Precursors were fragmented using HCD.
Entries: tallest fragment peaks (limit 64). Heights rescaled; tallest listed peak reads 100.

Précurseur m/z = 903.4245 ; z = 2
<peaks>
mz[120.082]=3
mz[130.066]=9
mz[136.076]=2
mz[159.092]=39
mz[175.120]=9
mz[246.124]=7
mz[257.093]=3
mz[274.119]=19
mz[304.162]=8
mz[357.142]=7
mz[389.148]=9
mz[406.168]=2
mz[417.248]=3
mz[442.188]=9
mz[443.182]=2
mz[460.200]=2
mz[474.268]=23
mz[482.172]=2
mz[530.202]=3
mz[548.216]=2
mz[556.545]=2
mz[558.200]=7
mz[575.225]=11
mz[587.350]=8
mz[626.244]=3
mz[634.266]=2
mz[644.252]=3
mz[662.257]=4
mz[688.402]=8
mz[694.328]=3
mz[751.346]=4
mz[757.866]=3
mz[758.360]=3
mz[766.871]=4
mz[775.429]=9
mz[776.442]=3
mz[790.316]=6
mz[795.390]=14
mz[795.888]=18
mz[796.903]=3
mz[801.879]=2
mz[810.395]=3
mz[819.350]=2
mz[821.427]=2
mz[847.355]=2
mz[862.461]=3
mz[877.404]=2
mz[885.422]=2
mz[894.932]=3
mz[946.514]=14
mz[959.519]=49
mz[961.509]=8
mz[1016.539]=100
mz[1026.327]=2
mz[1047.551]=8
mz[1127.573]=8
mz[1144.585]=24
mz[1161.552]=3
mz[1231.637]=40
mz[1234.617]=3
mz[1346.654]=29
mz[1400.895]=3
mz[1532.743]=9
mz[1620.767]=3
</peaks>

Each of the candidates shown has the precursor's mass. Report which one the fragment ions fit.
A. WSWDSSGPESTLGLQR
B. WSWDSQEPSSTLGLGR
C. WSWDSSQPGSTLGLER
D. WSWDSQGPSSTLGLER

WSWDSQGPSSTLGLER, listed as D. Matches among the b and y ions: 11 for A, 13 for B, 17 for C and 21 for D.

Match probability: 0.99
Matched peaks: imm. W at 159.092; y(1)+ at 175.120; a(2)+ at 246.124; b(2)+ at 274.119; y(2)+ at 304.162; int SWD at 389.148; y(3)+ at 417.248; b(3)-H2O+ at 442.188; b(3)+ at 460.200; y(4)+ at 474.268; b(4)+ at 575.225; y(5)+ at 587.350; a(5)+ at 634.266; b(5)-H2O+ at 644.252; b(5)+ at 662.257; y(6)+ at 688.402; y(14)-H2O++ at 757.866; y(14)-NH3++ at 758.360; y(14)++ at 766.871; y(7)+ at 775.429; b(6)+ at 790.316; y(15)-NH3++ at 801.879; y(15)++ at 810.395; y(8)+ at 862.461; y(9)+ at 959.519; y(10)+ at 1016.539; y(11)-NH3+ at 1127.573; y(11)+ at 1144.585; y(12)+ at 1231.637; y(13)+ at 1346.654; y(14)+ at 1532.743